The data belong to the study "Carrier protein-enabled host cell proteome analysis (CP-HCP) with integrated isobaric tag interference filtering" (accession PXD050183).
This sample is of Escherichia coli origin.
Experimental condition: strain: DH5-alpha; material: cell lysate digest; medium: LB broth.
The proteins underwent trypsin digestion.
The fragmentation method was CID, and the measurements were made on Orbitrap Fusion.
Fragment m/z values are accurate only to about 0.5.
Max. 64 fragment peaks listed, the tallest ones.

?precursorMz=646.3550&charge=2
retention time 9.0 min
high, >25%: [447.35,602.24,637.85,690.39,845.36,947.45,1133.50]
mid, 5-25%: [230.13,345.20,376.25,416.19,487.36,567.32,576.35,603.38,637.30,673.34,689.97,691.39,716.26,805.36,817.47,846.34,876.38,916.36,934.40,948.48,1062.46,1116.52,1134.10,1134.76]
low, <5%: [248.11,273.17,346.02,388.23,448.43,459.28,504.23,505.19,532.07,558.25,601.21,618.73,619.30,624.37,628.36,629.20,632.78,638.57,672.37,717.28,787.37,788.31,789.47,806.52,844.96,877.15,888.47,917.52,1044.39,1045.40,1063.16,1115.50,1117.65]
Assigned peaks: 376.25 is y1 +K(tmt); 447.35 is y2 +A; 576.35 is y3 +E; 690.39 is y4 +N; 805.36 is y5 +D; 876.38 is y6 +A; 947.45 is y7 +A; 345.20 is b1 +(tmt)-D; 416.19 is b2 +A; 487.36 is b3 +A; 602.24 is b4 +D; 716.26 is b5 +N; 845.36 is b6 +E; 916.36 is b7 +A; 558.25 is y3-H2O; 672.37 is y4-H2O; 673.34 is y4-NH3; 787.37 is y5-H2O; 388.23 is a2; 459.28 is a3; 637.30 is p-H2O^2; 448.43 is y2 isotope; 603.38 is b4 isotope; 691.39 is y4 isotope; 717.28 is b5 isotope; 806.52 is y5 isotope; 846.34 is b6 isotope; 917.52 is b7 isotope; 948.48 is y7 isotope
Suggested sequence: (tmt)-DAADNEAK(tmt) - near certain
Mods: a TMT 6/10/11-plex tag on the N-terminus and a TMT 6/10/11-plex tag on K8
Formula: C48[13C]8H92N12[15N]2O20
Share of listed intensity explained: 65%
Bond coverage: 7 of 7
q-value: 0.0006
Source protein: FKBP-type peptidyl-prolyl cis-trans isomerase FkpA (fkpA, P65765)
Location: 120-127
Protein's organism: Escherichia coli